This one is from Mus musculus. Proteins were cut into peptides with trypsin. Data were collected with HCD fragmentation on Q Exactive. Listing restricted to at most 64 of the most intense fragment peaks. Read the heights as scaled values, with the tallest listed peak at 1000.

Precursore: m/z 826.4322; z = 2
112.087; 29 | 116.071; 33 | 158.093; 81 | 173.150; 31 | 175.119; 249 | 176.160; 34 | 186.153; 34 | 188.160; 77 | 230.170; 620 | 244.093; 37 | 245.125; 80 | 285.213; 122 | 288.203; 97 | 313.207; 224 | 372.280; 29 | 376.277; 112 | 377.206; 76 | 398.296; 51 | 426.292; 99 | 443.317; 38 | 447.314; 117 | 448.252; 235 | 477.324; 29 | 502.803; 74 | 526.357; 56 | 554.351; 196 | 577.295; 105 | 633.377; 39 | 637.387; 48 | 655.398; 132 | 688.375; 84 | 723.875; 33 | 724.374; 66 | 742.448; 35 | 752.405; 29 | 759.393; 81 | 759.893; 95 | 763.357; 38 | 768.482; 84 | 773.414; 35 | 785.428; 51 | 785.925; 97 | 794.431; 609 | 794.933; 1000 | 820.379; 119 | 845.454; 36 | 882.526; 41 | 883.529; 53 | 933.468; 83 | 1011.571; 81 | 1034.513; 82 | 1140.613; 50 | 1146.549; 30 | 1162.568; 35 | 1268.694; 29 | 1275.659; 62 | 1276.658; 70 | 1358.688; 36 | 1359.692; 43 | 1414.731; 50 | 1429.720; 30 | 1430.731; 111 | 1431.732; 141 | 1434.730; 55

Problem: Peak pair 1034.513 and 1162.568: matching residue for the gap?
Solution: Subtraction gives 128.055, which matches the residue mass of glutamine (Q) (128.059).

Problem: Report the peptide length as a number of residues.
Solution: 13 residues long.

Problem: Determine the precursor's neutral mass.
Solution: 1650.850 Da, found by subtracting 1.00728 from the m/z and multiplying the difference by 2.

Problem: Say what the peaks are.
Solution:
112.09: immonium R-NH3
158.09: y1-NH3
175.12: y1
230.17: whole tag
245.13: y2-NH3
377.21: b1
426.29: b2-CH4SO
448.25: y4
554.35: b3-CH4SO
577.30: y5
655.40: b4-CH4SO
763.36: y7
768.48: b5-CH4SO
794.43: precursor-CH4SO++
794.93: precursor-CH4SO++ isotope
820.38: y8
882.53: b7-CH4SO
933.47: y9
1011.57: b8-CH4SO
1034.51: y10
1140.61: b9-CH4SO
1162.57: y11
1275.66: y12
1276.66: y12 isotope

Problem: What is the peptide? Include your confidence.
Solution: (tmt)-M(ox)LQTLGGEESVSR, 99%

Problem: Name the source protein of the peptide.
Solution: General transcription factor 3C polypeptide 5 (Gtf3c5, Q8R2T8), residues 39 to 51.

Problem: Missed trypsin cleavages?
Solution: Zero missed sites.